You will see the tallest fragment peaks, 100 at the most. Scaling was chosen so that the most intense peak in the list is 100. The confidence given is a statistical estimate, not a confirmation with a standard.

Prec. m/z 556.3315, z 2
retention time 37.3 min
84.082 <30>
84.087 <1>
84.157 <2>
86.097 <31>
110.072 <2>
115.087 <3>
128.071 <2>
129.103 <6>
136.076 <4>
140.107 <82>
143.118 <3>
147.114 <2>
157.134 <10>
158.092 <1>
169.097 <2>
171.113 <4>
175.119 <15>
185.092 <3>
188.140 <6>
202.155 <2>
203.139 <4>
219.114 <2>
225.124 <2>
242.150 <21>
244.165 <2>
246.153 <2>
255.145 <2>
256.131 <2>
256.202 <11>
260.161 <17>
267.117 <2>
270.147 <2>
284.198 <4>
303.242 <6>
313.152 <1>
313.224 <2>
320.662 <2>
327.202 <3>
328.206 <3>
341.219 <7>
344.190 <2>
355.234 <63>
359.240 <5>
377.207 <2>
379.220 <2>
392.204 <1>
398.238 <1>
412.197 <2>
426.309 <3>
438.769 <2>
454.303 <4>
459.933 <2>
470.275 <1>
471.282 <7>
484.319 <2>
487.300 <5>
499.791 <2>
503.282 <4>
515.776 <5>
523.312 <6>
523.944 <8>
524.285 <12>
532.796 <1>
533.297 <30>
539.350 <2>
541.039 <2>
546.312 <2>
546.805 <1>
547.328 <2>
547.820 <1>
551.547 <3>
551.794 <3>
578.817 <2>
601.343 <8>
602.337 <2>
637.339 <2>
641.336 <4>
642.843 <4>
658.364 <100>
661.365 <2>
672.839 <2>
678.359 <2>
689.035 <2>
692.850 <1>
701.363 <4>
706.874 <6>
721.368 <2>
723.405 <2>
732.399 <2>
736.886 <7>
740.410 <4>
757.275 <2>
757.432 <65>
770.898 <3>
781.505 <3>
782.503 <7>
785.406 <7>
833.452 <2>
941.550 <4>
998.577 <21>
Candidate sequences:
* IGK[+56.0262]VGNQK[+56.0262]R [0.90]
Molecular formula: C48H86N16O14
Monoisotopic mass: 1110.6509 Da
Matched intensity: 52%
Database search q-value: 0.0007
From protein: 26S proteasome non-ATPase regulatory subunit 7 (PSMD7, P51665)
Organism: Homo sapiens
Ions assigned:
- y5, 658.364
- y6, 757.432
- b3, 355.234
- imm. L/I, 86.097
- y8, 998.577
- int. GK[+56.0262], 242.150
- y1, 175.119
- int. K[+56.0262]V-CO, 256.202
- y4, 601.343
- int. GK[+56.0262]V, 341.219
- y7++, 471.282
- y2, 359.240
- y3, 487.300
- b2, 171.113
- y5-NH3, 641.336
- b4, 454.303
- y7, 941.550
- int. K[+56.0262]V, 284.198
- y6-NH3, 740.410
- a2, 143.118
- a4, 426.309
- y8++, 499.791
- y6++, 379.220
- parent-H2O++, 547.328
- y3-NH3, 470.275
- y1-NH3, 158.092
- int. GK[+56.0262]VG, 398.238
- parent-NH3++, 547.820

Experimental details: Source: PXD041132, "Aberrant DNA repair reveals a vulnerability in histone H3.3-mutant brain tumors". The biological source of the sample is Homo sapiens. Recorded for this sample: strain: U2OS; material: cells (histone gel bands from total extract). Protein cleavage by trypsin. The instrument in this experiment was Q Exactive HF; ions were fragmented by HCD.